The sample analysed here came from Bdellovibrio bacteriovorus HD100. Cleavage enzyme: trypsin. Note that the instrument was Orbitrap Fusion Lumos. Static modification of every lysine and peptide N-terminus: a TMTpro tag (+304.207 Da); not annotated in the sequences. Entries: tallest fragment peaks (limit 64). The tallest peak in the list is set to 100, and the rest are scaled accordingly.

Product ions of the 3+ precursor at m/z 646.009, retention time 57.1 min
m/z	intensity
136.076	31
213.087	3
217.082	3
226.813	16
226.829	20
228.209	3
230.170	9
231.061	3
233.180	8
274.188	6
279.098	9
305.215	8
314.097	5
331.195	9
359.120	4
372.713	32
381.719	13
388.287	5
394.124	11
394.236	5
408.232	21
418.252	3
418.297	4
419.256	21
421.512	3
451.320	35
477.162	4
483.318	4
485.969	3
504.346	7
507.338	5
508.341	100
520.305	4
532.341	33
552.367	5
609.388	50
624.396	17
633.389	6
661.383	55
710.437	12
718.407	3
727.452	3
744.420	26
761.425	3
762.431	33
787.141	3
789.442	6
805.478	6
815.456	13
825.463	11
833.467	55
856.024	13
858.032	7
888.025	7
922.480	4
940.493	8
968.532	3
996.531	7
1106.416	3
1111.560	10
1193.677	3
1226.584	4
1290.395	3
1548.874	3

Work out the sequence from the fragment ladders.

At charge 3+, a precursor m/z of 646.009 gives a neutral mass of 1935.005 Da.

y ladder (C-terminus first), start = water + proton (19.018):
y1 451.320: +432.302 = K(+304.21)
y2 508.341: +57.021 = G
y3 609.388: +101.047 = T
y4 710.437: +101.049 = T
y5 825.463: +115.026 = D
y6 940.493: +115.030 = D
The whole peptide (MH+) lies 995.52 above the last y ion, matching a gap of unknown composition

We read the b series from the N-terminus, starting from a proton (1.007):
b1 419.256: +418.249 = N with the terminal +304.21
b2 532.341: +113.085 = L/I
b3 661.383: +129.042 = E
b4 762.431: +101.048 = T
b5 833.467: +71.036 = A
b6 996.531: +163.064 = Y
b7 1111.560: +115.029 = D
b8 1226.584: +115.024 = D

Sequence matched: NIETAYDDTTGK (theoretical mass 1935.008 Da). The masses do not tell L from I, so that choice is not read from the ladders.

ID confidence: 99%
Peak labels: 508.341 is y2, 833.467 is b5, 661.383 is b3, 609.388 is y3, 451.320 is y1, 532.341 is b2, 762.431 is b4, 136.076 is imm. Y, 744.420 is b4-H2O, 419.256 is b1, 815.456 is b5-H2O, 710.437 is y4, 825.463 is y5, 394.124 is internal YDD, 1111.560 is b7, 279.098 is internal YD, 940.493 is y6, 305.215 is intact tag, 504.346 is a2, 996.531 is b6, 633.389 is a3, 805.478 is a5, 1226.584 is b8, 922.480 is y6-H2O, 217.082 is internal DT, 968.532 is a6, 231.061 is internal DD